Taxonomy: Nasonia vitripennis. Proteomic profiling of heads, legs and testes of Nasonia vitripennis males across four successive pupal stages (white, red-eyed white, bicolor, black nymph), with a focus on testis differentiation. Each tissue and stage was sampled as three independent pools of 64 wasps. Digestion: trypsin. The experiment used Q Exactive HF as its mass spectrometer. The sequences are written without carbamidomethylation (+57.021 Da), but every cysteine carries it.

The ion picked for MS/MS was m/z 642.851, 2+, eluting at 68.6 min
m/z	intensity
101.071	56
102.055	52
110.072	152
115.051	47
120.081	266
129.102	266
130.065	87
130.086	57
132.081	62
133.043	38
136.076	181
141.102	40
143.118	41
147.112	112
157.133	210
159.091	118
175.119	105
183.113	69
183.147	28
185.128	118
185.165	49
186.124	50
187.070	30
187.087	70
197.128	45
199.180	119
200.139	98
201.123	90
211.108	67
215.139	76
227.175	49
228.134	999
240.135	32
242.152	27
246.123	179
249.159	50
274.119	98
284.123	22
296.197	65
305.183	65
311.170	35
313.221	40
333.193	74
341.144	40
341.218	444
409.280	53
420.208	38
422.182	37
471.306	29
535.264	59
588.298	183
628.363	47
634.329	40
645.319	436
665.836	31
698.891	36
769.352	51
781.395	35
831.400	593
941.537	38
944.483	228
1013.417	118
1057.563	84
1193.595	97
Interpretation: LNIIWGPADSAK (near certain)
PTMs: none | Backbone bonds with an ion: 8 of 11 | Order not shown by the fragments: L1-N2, P7-A8, S10-A11
Fragment assignments:
101.071	56	unassigned
102.055	52	unassigned
110.072	152	unassigned
115.051	47	unassigned
120.081	266	unassigned
129.102	266	y1-H2O
130.065	87	unassigned
130.086	57	y1-NH3
132.081	62	unassigned
133.043	38	unassigned
136.076	181	unassigned
141.102	40	unassigned
143.118	41	unassigned
147.112	112	y1
157.133	210	unassigned
159.091	118	W immonium
175.119	105	unassigned
183.113	69	unassigned
183.147	28	unassigned
185.128	118	unassigned
185.165	49	unassigned
186.124	50	unassigned
187.070	30	internal AD
187.087	70	unassigned
197.128	45	unassigned
199.180	119	internal II-CO
200.139	98	a2
201.123	90	y2-NH3
211.108	67	b2-NH3
215.139	76	unassigned
227.175	49	internal II
228.134	999	b2
240.135	32	unassigned
242.152	27	unassigned
246.123	179	unassigned
249.159	50	unassigned
274.119	98	unassigned
284.123	22	internal PAD
296.197	65	unassigned
305.183	65	y3
311.170	35	unassigned
313.221	40	a3
333.193	74	unassigned
341.144	40	internal GPAD
341.218	444	b3
409.280	53	unassigned
420.208	38	y4
422.182	37	unassigned
471.306	29	unassigned
535.264	59	unassigned
588.298	183	y6
628.363	47	unassigned
634.329	40	unassigned
645.319	436	y7
665.836	31	unassigned
698.891	36	unassigned
769.352	51	unassigned
781.395	35	unassigned
831.400	593	y8
941.537	38	unassigned
944.483	228	y9
1013.417	118	unassigned
1057.563	84	y10
1193.595	97	unassigned